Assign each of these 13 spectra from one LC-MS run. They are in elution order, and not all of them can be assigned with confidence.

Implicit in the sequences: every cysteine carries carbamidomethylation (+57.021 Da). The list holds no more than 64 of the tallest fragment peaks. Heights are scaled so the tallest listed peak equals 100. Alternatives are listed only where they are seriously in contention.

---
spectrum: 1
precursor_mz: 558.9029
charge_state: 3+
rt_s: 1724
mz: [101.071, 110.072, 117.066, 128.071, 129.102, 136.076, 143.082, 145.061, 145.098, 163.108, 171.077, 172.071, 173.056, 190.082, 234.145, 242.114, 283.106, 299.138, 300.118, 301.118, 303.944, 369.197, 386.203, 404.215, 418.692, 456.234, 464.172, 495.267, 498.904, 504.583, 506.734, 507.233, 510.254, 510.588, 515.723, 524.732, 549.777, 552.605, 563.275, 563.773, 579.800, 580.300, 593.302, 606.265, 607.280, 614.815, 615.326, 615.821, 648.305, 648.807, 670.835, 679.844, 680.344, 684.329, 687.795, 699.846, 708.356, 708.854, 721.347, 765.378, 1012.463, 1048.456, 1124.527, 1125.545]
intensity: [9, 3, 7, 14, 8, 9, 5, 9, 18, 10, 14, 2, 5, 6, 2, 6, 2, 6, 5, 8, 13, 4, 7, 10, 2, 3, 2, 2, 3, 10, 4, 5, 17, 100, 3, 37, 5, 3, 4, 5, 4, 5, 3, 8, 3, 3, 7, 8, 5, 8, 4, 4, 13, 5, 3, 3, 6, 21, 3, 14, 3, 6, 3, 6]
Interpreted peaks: 524.732 y9^2+ | 101.071 imm. Q | 136.076 imm. Y | 145.061 a2 | 606.265 y10^2+ | 301.118 b3 | 1048.456 y9 | 173.056 b2 | 369.197 y3 | 721.347 y6 | 110.072 imm. H | 456.234 y4 | 515.723 y9-H2O^2+ | 687.795 y11^2+ | 464.172 b4 | 418.692 y7^2+ | 283.106 b3-H2O
Hits:
- DGQYYPDDQHSHGR (confidence 99%)
Theoretical neutral mass: 1673.6819 Da | Mass error: +3.0 ppm | Explained intensity: 22% | Bonds covered: 8 of 13 | Protein match: Scaffold attachment factor B2 (Safb2, Q80YR5) | Location: 837-850

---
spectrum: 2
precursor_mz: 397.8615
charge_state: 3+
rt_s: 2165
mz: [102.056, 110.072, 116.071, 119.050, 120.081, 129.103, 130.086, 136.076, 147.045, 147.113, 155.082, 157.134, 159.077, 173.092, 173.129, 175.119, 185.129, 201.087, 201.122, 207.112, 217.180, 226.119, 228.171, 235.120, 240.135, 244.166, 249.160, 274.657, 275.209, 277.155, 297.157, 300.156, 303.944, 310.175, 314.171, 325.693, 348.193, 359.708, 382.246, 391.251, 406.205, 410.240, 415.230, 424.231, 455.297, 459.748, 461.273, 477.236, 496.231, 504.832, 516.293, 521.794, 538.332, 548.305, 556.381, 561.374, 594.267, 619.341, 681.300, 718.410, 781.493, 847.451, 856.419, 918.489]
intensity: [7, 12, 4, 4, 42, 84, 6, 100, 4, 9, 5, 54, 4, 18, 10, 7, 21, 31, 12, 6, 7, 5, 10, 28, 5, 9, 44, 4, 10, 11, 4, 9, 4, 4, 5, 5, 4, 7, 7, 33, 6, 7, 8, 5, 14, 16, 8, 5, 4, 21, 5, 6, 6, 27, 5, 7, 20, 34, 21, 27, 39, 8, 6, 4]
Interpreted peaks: 129.103 y1-H2O | 120.081 imm. F | 110.072 imm. H | 147.113 y1 | 102.056 imm. E | 130.086 y1-NH3 | 207.112 a2 | 856.419 y8
Hits:
- FSTGTDEHGLK (confidence 60%)
- something unlisted (confidence 40%)

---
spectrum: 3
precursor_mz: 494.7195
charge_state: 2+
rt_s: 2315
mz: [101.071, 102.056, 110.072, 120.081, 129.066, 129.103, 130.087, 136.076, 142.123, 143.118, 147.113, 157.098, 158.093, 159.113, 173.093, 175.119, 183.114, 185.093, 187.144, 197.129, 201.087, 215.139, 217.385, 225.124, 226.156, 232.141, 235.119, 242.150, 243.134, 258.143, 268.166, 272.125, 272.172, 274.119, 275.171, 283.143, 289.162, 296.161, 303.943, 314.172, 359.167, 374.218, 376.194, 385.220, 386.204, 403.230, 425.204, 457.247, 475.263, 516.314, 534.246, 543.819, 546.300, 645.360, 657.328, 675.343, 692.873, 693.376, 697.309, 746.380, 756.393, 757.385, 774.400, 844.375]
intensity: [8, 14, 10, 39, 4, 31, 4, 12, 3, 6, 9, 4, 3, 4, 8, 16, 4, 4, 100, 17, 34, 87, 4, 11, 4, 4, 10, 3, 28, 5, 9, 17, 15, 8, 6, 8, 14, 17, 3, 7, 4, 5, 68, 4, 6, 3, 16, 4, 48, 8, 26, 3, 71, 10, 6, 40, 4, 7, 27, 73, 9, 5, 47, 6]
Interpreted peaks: 120.081 imm. F | 697.309 y5 | 534.246 y4 | 175.119 y1 | 136.076 imm. Y | 101.071 imm. Q | 274.119 b3-H2O | 844.375 y6 | 374.218 y3 | 158.093 y1-NH3
Hits:
- GSFYCQAR (confidence 90%)
Theoretical neutral mass: 987.4233 Da | Mass error: +1.2 ppm | Explained intensity: 14% | Bonds covered: 5 of 7 | Protein match: Fibulin-2 (Fbln2, P37889) | Location: 823-830

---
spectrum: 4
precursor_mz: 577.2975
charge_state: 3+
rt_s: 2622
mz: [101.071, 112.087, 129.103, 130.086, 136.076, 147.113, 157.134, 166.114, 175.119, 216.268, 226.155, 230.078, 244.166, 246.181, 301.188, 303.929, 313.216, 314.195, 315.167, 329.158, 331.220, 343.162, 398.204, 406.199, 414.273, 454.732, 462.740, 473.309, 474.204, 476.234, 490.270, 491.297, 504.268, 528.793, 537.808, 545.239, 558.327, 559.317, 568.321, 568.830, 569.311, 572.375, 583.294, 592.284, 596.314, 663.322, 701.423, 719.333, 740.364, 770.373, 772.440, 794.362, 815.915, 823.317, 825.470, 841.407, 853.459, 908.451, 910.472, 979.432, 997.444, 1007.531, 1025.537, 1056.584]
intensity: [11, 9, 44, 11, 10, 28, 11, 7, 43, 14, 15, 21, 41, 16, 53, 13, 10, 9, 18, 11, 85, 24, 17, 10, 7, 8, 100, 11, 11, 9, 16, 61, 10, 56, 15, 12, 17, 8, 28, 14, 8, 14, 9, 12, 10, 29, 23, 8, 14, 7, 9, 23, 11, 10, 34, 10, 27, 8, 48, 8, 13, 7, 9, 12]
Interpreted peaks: 129.103 y1-H2O | 147.113 y1 | 701.423 y6 | 246.181 y2 | 572.375 y5 | 130.086 y1-NH3 | 473.309 y4
Hits:
- KSPSENGGNSAEVLNVK (confidence 90%)
Theoretical neutral mass: 1728.8642 Da | Mass error: +3.7 ppm | Explained intensity: 12% | Bonds covered: 5 of 16 | Protein match: Myosin light chain kinase, smooth muscle (Mylk, Q6PDN3) | Location: 977-993
Likely also present: GDRGPIGSIGPK, 2+, precursor 577.32. Ions: 244.166 y2 | 301.188 y3 | 329.158 b3 | 414.273 y4 | 558.327 y6 | 596.314 b6 | 853.459 b9 | 910.472 b10 | 1007.531 b11

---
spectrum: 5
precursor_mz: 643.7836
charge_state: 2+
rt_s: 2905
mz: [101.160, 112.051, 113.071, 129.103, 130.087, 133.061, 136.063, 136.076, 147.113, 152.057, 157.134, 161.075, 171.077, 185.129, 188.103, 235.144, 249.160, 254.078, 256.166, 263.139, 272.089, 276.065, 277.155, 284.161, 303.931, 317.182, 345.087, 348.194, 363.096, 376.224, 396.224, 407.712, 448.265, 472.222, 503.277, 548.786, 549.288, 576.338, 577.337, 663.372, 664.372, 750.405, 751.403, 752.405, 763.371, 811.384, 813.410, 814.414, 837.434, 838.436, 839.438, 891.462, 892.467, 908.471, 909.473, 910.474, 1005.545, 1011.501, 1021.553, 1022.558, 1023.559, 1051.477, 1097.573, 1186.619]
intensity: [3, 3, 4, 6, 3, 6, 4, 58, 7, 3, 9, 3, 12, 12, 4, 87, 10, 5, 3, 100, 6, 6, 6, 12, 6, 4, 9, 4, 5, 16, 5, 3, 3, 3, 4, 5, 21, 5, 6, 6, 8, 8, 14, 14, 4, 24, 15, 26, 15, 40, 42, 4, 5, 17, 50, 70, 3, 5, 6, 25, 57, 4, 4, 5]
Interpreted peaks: 136.076 imm. Y | 811.384 y7 | 345.087 b3-H2O | 147.113 y1 | 129.103 y1-H2O | 276.065 b2 | 363.096 b3 | 1011.501 y9 | 130.087 y1-NH3
Hits:
- DCSLPYTSESK (confidence 90%)
Theoretical neutral mass: 1285.5496 Da | Mass error: +2.3 ppm | Explained intensity: 13% | Bonds covered: 4 of 10 | Protein match: Fibulin-1 (Fbln1, Q08879) | Location: 49-59

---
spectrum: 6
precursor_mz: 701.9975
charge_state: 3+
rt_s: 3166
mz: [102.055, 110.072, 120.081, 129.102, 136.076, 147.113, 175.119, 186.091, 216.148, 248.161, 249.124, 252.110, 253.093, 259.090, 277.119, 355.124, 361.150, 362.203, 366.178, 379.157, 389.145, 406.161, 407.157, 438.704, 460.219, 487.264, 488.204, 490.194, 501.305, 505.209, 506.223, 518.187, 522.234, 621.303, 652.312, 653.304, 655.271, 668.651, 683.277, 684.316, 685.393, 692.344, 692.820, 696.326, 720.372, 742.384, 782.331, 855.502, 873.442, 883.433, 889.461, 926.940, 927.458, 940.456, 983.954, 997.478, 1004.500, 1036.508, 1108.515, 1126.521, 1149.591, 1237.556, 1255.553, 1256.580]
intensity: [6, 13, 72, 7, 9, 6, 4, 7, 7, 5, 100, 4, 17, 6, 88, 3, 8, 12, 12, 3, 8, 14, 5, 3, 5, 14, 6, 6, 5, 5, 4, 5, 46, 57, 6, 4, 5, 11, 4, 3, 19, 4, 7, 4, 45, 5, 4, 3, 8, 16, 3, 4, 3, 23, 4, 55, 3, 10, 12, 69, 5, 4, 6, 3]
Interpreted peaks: 120.081 imm. F | 110.072 imm. H | 102.055 imm. E | 742.384 y7 | 252.110 b2 | 175.119 y1 | 983.954 y17^2+ | 926.940 y16^2+ | 696.326 parent-NH3^3+ | 889.461 y8
Hits:
- HNGPENWHKDFPIANGDR (confidence 90%)
Theoretical neutral mass: 2102.9671 Da | Mass error: +1.7 ppm | Explained intensity: 13% | Bonds covered: 5 of 17
Likely also present: FEEGGYVVCNTK, 2+, precursor 701.82. Ions: 147.113 y1 | 248.161 y2 | 277.119 b2 | 362.203 y3 | 406.161 b3 | 522.234 y4 | 621.303 y5 | 720.372 y6 | 782.331 b7 | 883.433 y7 | 940.456 y8 | 997.478 y9 | 1126.521 y10

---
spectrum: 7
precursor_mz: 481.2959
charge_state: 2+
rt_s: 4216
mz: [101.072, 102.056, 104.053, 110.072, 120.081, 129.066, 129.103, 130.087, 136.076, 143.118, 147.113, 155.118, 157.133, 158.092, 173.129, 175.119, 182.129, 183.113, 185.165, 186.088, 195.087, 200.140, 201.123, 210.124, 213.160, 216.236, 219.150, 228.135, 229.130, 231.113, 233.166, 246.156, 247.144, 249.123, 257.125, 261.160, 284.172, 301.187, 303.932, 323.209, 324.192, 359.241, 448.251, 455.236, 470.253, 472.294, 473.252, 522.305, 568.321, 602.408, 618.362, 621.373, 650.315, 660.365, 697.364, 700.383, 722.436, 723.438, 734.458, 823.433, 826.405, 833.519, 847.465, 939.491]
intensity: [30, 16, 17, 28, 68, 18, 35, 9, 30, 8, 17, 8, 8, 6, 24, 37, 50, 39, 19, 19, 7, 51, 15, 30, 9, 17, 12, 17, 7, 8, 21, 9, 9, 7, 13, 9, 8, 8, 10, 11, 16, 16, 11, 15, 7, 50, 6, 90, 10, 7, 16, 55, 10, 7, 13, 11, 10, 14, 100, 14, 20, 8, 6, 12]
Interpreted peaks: 734.458 y6 | 522.305 y4 | 621.373 y5 | 200.140 a2 | 472.294 parent-H2O^2+ | 175.119 y1 | 101.072 a1 | 136.076 imm. Y | 210.124 b2-H2O | 185.165 int(VL-CO) | 228.135 b2 | 324.192 b3-NH3 | 359.241 y3 | 323.209 b3-H2O | 213.160 int(VL) | 246.156 y2 | 833.519 y7 | 229.130 y2-NH3 | 158.092 y1-NH3
Hits:
- QVLVYLAR (confidence 99%)
Theoretical neutral mass: 960.5757 Da | Mass error: +1.7 ppm | Explained intensity: 46% | Bonds covered: 7 of 7 | Protein match: Carboxypeptidase D (Cpd, O89001) | Location: 146-153

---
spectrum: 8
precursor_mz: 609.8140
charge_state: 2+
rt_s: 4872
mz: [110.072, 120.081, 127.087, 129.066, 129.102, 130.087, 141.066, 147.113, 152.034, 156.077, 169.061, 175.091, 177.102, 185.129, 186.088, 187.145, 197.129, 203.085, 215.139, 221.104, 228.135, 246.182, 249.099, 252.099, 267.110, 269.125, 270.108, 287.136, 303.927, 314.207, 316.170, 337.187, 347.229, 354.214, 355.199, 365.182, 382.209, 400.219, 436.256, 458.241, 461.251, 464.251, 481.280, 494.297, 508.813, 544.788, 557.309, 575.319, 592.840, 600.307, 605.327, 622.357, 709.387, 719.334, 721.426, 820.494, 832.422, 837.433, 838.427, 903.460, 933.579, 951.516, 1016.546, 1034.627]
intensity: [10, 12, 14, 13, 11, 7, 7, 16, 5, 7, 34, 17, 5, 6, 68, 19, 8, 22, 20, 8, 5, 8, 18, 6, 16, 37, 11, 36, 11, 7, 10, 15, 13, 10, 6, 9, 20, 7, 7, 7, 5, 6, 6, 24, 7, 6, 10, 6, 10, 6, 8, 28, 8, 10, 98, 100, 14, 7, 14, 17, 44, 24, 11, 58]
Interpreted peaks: 203.085 b2 | 175.091 a2 | 903.460 y7 | 147.113 y1 | 832.422 y6 | 1016.546 y8 | 129.102 y1-H2O | 316.170 b3 | 719.334 y5 | 130.087 y1-NH3 | 461.251 y3
Hits:
- AMLAIEEWQK (confidence 90%)
Theoretical neutral mass: 1217.6114 Da | Mass error: +1.6 ppm | Explained intensity: 13% | Bonds covered: 6 of 9 | Protein match: EH domain-binding protein 1-like protein 1 (Ehbp1l1, Q99MS7) | Location: 1640-1649
Likely also present: GQTLVVQFTVK, 2+, precursor 610.36. Ions: 186.088 b2 | 246.182 y2 | 287.136 b3 | 347.229 y3 | 400.219 b4 | 494.297 y4 | 622.357 y5 | 721.426 y6 | 820.494 y7 | 933.579 y8 | 1034.627 y9

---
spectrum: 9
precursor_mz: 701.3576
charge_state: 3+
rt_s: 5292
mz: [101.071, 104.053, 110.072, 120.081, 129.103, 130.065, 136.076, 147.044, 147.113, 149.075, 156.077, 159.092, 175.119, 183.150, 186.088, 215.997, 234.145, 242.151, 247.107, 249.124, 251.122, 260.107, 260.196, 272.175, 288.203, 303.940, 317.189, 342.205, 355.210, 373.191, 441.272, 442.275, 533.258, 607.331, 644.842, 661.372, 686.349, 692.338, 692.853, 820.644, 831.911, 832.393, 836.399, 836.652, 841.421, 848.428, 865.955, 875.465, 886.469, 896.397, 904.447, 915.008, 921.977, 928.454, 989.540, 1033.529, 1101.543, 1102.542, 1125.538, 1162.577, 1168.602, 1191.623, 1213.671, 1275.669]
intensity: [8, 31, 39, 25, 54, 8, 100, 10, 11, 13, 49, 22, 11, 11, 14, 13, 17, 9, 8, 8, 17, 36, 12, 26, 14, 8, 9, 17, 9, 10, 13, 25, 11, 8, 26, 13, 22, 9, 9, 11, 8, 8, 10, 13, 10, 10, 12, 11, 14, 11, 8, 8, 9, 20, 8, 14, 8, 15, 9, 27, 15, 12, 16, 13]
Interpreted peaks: 136.076 imm. Y | 156.077 y1 | 110.072 imm. H | 260.107 b2 | 104.053 imm. M | 120.081 imm. F | 1213.671 y11 | 875.465 y7 | 373.191 b3 | 242.151 int(GAI) | 921.977 y16^2+ | 101.071 imm. Q | 607.331 y11^2+
Hits:
- MQIMTHFPGAISDKIYIH (confidence 90%)
Theoretical neutral mass: 2101.0489 Da | Mass error: +1.0 ppm | Explained intensity: 33% | Bonds covered: 5 of 17 | Protein match: D-beta-hydroxybutyrate dehydrogenase, mitochondrial (Bdh1, Q80XN0) | Location: 326-343

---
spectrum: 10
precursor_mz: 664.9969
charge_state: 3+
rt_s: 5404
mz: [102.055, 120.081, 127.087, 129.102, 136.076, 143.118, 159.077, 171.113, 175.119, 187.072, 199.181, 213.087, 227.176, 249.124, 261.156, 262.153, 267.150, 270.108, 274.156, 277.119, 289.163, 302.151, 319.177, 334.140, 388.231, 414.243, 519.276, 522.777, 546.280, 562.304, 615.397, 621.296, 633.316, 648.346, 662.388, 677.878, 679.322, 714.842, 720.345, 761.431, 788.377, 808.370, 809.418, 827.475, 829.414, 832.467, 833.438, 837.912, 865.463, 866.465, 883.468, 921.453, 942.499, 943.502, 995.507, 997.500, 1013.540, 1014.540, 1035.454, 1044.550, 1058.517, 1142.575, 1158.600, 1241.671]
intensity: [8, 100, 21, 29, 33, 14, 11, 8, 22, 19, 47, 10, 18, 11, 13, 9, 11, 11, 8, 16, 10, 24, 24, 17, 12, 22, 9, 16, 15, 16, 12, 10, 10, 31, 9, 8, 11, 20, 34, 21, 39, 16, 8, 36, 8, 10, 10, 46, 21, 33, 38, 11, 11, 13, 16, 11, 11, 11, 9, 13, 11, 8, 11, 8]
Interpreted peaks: 720.345 y7 | 136.076 imm. Y | 175.119 y1 | 388.231 y4 | 997.500 b8 | 633.316 y6 | 833.438 y8 | 289.163 y3 | 519.276 y5
Hits:
- YNKLYTVDYLSNMVGGR (confidence 90%)
Theoretical neutral mass: 1991.9775 Da | Mass error: -4.3 ppm | Explained intensity: 13% | Bonds covered: 8 of 16 | Protein match: Bleomycin hydrolase (Blmh, Q8R016) | Location: 280-296
Likely also present: LLGPDAAINLADPDGALAKR, 3+, precursor 664.37. Ions: 227.176 b2 | 615.397 y6 | 827.475 y8 | 942.499 y9 | 1013.540 y10

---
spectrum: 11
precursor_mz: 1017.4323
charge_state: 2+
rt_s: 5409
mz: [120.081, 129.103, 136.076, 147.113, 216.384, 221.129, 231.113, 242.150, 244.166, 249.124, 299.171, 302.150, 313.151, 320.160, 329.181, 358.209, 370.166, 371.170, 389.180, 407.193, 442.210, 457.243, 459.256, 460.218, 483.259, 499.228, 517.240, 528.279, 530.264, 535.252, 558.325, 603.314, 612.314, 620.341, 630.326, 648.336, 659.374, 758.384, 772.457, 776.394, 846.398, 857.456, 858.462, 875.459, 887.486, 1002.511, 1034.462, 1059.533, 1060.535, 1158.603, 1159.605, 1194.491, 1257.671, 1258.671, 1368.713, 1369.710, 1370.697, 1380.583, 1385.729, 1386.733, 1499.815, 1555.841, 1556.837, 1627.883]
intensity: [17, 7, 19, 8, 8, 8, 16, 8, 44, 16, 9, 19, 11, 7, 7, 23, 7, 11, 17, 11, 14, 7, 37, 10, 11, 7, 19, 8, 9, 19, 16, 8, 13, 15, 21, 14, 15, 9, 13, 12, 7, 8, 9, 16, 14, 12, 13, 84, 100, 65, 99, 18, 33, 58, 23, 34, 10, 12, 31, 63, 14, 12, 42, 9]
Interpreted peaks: 136.076 imm. Y | 1194.491 y10 | 120.081 imm. F | 1034.462 y9 | 1380.583 y11 | 530.264 y4 | 147.113 y1 | 129.103 y1-H2O | 846.398 y7
Hits:
- AAYSNFWCGMTSQGYYK (confidence 90%)
Theoretical neutral mass: 2032.8448 Da | Mass error: +2.6 ppm | Explained intensity: 8% | Bonds covered: 6 of 16 | Protein match: Procollagen galactosyltransferase 1 (Colgalt1, Q8K297) | Location: 191-207

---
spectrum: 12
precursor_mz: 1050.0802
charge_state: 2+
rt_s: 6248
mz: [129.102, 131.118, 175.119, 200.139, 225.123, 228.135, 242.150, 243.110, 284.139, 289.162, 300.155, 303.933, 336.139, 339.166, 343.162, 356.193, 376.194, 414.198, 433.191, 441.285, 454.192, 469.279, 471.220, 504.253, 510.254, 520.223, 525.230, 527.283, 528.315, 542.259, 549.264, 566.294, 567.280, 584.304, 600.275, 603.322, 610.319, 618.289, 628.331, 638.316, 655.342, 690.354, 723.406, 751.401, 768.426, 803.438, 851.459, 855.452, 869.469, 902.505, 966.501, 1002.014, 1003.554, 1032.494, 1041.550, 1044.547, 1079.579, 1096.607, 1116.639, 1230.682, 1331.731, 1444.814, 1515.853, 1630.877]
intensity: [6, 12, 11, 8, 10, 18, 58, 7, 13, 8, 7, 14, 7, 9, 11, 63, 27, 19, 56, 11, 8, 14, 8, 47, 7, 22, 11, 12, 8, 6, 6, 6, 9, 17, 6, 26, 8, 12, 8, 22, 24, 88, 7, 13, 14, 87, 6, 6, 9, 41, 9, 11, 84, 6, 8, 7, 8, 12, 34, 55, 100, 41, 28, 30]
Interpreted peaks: 1331.731 y12 | 690.354 y6 | 803.438 y7 | 1003.554 y9 | 356.193 b3 | 242.150 b2 | 1230.682 y11 | 504.253 y4 | 902.505 y8 | 1444.814 y13 | 1116.639 y10 | 1630.877 y15 | 1515.853 y14 | 376.194 y3 | 603.322 y5 | 655.342 b6 | 638.316 b6-NH3 | 414.198 int(NLDA) | 228.135 int(NL) | 584.304 b5 | 768.426 b7 | 469.279 b4 | 751.401 b7-NH3 | 1096.607 b10 | 175.119 y1 | 441.285 a4 | 343.162 int(NLD) | 225.123 b2-NH3 | 339.166 b3-NH3 | 869.469 b8 | 567.280 b5-NH3 | 1079.579 b10-NH3 | 471.220 int(QNLD) | 289.162 y2 | 200.139 int(NL-CO) | 243.110 int(QN) | 300.155 int(LDA) | 566.294 b5-H2O | 851.459 b8-H2O
Hits:
- LQNLDALTNLTVLSVQSNR (confidence 99%)
Theoretical neutral mass: 2098.1382 Da | Mass error: +3.6 ppm | Explained intensity: 80% | Bonds covered: 17 of 18 | Protein match: Protein phosphatase 1 regulatory subunit 7 (Ppp1r7, Q3UM45) | Location: 224-242

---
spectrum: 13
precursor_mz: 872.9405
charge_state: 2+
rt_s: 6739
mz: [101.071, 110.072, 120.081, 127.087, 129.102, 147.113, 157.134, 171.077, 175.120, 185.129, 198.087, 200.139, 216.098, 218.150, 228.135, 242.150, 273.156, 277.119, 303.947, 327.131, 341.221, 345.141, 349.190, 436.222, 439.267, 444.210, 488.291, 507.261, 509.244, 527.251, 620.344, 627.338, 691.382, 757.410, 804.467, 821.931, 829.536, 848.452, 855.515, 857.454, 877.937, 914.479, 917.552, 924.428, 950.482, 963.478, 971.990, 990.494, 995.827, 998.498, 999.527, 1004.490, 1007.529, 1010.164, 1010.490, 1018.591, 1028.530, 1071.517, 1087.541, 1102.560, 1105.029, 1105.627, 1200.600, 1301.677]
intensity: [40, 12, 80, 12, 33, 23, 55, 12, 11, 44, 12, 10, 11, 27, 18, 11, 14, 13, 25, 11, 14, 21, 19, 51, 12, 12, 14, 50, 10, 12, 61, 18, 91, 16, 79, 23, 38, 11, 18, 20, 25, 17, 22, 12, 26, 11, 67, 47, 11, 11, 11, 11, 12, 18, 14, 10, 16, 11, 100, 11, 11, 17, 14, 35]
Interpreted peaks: 1087.541 y8 | 120.081 imm. F | 990.494 y7 | 101.071 imm. Q | 1301.677 y10 | 345.141 b4 | 444.210 b5 | 198.087 int(GAS-H2O) | 527.251 b6-H2O | 327.131 b4-H2O | 216.098 int(GAS) | 175.120 y1
Hits:
- EGASVTLPYQVFFMR (confidence 90%)
Theoretical neutral mass: 1743.8654 Da | Mass error: +0.6 ppm | Explained intensity: 24% | Bonds covered: 5 of 14 | Protein match: Unconventional myosin-VIIb (Myo7b, Q99MZ6) | Location: 1875-1889

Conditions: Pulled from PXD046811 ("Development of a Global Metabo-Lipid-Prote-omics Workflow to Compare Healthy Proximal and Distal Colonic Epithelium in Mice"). Sample source (organism): Mus musculus. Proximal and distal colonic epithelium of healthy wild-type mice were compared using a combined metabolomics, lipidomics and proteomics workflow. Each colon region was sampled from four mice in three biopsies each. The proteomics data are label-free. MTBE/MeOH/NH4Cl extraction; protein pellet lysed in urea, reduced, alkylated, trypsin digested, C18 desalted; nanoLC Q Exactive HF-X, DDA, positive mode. The sample: genotype: wild type; health: healthy. Proteins were subjected to digestion with trypsin. Fragmentation was carried out by HCD, with Q Exactive HF-X as the instrument.